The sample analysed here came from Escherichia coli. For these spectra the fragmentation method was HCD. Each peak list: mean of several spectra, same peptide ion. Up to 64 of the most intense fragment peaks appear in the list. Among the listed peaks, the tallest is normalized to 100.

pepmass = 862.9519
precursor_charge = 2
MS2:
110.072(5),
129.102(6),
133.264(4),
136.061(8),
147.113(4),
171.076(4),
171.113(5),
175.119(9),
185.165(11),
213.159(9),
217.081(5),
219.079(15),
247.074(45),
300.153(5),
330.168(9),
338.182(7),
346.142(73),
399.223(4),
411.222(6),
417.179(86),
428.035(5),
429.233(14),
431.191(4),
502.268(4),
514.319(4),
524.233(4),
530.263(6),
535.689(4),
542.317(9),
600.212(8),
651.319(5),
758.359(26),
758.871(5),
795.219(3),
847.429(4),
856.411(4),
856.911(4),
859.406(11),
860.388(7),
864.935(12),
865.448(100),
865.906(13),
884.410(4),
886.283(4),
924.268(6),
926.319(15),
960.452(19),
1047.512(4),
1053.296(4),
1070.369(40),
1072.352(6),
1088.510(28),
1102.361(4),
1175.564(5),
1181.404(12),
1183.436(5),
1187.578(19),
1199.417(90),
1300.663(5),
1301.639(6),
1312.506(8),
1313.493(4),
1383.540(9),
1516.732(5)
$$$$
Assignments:
110.072: immonium H
175.119: y1
185.165: a2
213.159: b2
338.182: y2
758.359: y6
859.406: y7
960.452: y8
1088.510: y9
1187.578: y10
1300.663: y11
Peptide matches: {"LVPDLVQTTPHGEYR": "very high, 99%"}
Mods: none | Formula: C77H121N21O24 | Share of listed intensity explained: 17% | Bond coverage: 9 of 14 | Order not fixed by the main ion series: L1-V2, P3-D4, P10-E13